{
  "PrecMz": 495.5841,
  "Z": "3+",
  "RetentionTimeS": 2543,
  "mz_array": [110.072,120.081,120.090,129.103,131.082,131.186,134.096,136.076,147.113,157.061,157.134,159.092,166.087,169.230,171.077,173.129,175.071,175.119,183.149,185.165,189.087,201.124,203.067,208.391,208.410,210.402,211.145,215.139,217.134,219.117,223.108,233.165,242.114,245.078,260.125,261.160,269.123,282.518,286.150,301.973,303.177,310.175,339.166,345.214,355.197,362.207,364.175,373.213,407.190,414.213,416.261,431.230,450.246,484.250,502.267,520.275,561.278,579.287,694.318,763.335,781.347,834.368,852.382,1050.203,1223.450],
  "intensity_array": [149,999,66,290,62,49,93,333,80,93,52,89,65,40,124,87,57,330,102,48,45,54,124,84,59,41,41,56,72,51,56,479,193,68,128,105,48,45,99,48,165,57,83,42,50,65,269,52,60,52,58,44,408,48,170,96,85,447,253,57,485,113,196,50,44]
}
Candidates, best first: {"FITSALASDEFQR": "99%"}
PTMs: none
Elemental formula: C66H101N17O22
Residues the ladder does not order: F1-I2, S4-A5
Interpreted peaks: 120.081 = imm F, 171.077 = TS-H2O internal, 175.071 = SD-CO internal, 175.119 = y1+, 189.087 = TS internal, 203.067 = SD internal, 215.139 = IT internal, 233.165 = a2+, 242.114 = TSA-H2O internal, 245.078 = DE internal, 260.125 = TSA internal, 261.160 = b2+, 286.150 = y2-NH3+, 303.177 = y2+, 362.207 = b3+, 431.230 = b4-H2O+, 450.246 = y3+, 502.267 = b5-H2O+, 520.275 = b5+, 561.278 = y4-H2O+, 579.287 = y4+, 694.318 = y5+, 763.335 = y6-H2O+, 781.347 = y6+, 834.368 = y7-H2O+, 852.382 = y7+

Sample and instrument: Digestion was done with trypsin. The measurements used Q Exactive as the mass spectrometer and HCD for fragmentation.